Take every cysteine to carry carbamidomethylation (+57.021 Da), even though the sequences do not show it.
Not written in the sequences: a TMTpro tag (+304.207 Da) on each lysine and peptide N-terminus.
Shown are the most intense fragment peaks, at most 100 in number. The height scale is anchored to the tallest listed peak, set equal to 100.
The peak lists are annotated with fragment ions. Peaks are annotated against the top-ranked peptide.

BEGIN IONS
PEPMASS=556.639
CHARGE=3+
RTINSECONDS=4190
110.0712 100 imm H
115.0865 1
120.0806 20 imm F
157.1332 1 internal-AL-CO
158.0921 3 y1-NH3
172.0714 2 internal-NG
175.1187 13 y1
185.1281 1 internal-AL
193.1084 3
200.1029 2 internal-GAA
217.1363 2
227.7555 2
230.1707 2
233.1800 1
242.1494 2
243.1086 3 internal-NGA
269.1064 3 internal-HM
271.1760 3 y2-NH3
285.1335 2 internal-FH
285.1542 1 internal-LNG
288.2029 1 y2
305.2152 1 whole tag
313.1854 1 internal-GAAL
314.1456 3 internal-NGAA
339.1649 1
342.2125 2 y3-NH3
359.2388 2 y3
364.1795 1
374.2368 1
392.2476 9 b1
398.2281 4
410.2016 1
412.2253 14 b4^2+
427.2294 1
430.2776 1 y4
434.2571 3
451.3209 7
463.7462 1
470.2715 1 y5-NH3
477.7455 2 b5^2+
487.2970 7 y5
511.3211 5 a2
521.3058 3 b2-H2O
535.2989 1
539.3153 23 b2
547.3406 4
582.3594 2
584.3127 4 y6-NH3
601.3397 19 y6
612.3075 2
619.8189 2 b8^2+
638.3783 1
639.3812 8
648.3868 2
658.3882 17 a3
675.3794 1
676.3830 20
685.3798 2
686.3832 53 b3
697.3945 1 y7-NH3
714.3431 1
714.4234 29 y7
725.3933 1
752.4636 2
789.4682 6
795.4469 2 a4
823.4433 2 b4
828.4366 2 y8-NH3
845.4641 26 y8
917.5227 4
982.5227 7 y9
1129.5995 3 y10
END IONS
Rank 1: SFFHMLNGAALR, 99%
Mods: only the fixed ones
Calculated mass: 1666.8938 Da
Intensity explained: 82%
Bond coverage: 11 of 11
Observed mass: 1666.895 Da
Specificity: one end was not made by the enzyme

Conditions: The sample material stems from Homo sapiens. Recorded for this sample: material: cells. For digestion, trypsin was used. MS2 fragmentation method: HCD.